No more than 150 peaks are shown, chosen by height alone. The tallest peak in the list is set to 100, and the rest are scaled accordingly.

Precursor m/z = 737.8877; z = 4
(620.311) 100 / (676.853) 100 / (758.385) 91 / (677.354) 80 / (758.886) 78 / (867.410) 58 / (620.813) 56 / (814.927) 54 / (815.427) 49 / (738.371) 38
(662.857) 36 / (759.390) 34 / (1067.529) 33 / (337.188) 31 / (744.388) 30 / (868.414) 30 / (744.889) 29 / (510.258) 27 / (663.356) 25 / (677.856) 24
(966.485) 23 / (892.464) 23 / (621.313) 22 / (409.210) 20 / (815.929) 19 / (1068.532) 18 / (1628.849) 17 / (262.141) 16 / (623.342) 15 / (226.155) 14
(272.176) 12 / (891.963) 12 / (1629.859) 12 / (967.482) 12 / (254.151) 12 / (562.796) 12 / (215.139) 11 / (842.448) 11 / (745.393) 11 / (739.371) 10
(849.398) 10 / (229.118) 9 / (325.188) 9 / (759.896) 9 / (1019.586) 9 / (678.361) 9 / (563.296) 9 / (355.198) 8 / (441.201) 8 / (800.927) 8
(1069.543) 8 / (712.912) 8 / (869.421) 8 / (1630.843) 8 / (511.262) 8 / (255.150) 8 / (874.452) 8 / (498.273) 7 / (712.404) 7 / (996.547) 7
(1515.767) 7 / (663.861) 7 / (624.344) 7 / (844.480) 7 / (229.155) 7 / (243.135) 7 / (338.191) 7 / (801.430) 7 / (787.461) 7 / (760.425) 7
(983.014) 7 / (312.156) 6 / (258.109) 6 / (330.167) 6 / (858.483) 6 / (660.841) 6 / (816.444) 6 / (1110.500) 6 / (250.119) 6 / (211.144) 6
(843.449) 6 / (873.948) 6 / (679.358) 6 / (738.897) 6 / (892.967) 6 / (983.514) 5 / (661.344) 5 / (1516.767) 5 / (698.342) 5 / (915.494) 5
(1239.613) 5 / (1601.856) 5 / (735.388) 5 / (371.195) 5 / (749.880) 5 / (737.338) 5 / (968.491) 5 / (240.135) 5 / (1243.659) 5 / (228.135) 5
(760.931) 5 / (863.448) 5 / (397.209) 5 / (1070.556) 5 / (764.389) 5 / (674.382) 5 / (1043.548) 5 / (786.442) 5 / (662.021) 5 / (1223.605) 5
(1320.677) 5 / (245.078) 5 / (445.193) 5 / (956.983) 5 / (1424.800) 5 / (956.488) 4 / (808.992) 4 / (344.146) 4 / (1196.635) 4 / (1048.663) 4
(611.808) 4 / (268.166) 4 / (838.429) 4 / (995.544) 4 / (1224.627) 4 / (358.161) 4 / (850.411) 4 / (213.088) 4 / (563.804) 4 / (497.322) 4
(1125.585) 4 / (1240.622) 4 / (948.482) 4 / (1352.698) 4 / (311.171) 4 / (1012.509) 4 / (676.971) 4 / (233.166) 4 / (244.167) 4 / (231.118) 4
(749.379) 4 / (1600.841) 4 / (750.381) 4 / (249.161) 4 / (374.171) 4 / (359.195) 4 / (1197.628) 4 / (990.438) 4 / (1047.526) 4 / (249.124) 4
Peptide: NLLRPYTHEDLYLPGVTVEDITFDK
Conf.: almost certain
Elemental formula: C135H206N32O42 | Calculated monoisotopic mass: 2947.4967 Da | Intensity explained: 68% | Backbone bonds with an ion: 18 of 24 | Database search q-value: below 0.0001 | Order not shown by the fragments: N1-L2, L3-R4, P5-T7, E19-D20, D24-K25
Matched peaks: 211.144: int LP, 215.139: int IT, 228.135: b2, 229.118: int DL, 245.078: int ED, 249.124: int TF, 249.161: b4++, 254.151: int PGV, 262.141: y2, 268.166: int LPG, 312.156: int TVE-H2O, 330.167: int TVE, 344.146: int VED, 355.198: int PGVT, 358.161: int EDL, 409.210: y3, 445.193: int TVED, 497.322: b4, 498.273: b8++, 510.258: y4, 511.262: y4 iso1, 562.796: b9++, 563.296: b9++ iso1, 620.311: b10++, 620.813: b10++ iso1, 621.313: b10++ iso2, 623.342: y5, 624.344: y5 iso1, 660.841: y12++, 661.344: y12++ iso1, 676.853: b11++, 677.354: b11++ iso1, 677.856: b11++ iso2, 678.361: b11++ iso3, 749.379: b12-H2O++, 749.880: b12-NH3++, 750.381: b12-NH3++ iso1, 758.385: b12++, 758.886: b12++ iso1, 759.390: b12++ iso2, 759.896: b12++ iso3, 814.927: b13++, 815.427: b13++ iso1, 815.929: b13++ iso2, 849.398: y7-H2O, 858.483: b7, 863.448: b14++, 867.410: y7, 868.414: y7 iso1, 869.421: y7 iso2, 891.963: b15++, 892.464: b15++ iso1, 892.967: b15++ iso2, 966.485: y8, 967.482: y8 iso1, 968.491: y8 iso2, 983.014: b17-H2O++, 983.514: p+++, 995.544: b8, 1067.529: y9, 1068.532: y9 iso1, 1069.543: y9 iso2, 1070.556: y9 iso3, 1223.605: y11, 1239.613: b10, 1240.622: b10 iso1, 1320.677: y12, 1352.698: b11, 1515.767: b12, 1516.767: b12 iso1, 1628.849: b13, 1629.859: b13 iso1

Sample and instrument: Recorded for this sample: material: dried whole insect powder. Protease used: trypsin. MS/MS acquired on Q Exactive HF.